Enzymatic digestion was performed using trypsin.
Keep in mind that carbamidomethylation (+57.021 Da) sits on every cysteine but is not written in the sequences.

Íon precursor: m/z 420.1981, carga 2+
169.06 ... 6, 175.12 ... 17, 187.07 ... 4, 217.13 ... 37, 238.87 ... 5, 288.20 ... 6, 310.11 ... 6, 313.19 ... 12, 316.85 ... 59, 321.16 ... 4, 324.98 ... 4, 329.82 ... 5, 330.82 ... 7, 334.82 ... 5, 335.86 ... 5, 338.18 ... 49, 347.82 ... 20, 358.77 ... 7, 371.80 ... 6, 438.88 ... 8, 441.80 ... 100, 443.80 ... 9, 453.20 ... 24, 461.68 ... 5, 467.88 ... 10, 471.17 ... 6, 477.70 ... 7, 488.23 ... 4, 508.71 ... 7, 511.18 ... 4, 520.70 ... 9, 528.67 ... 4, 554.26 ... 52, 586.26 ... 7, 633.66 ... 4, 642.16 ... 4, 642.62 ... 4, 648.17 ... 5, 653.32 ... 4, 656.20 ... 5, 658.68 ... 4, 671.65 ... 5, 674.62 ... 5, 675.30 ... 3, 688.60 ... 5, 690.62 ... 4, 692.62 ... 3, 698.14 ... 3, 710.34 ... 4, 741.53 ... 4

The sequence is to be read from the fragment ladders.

A neutral mass of 838.382 Da follows from the precursor at m/z 420.1981 with charge 2+.

From a start of water plus a proton (19.018), the y ions read from the C-terminal end:
y1 175.12: +156.10 = R
y2 338.18: +163.06 = Y
y3 453.20: +115.02 = D
y4 554.26: +101.06 = T
y5 653.32: +99.06 = V
y6 710.34: +57.02 = G
Going from the last y ion to the whole peptide (MH+): 129.05 = E

With a calculated mass of 838.382 Da, EGVTDYR is the matched peptide.

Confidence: 99%
What each peak is:
175.12 y1
187.07 b2
321.16 y2-NH3
338.18 y2
453.20 y3
554.26 y4
653.32 y5
710.34 y6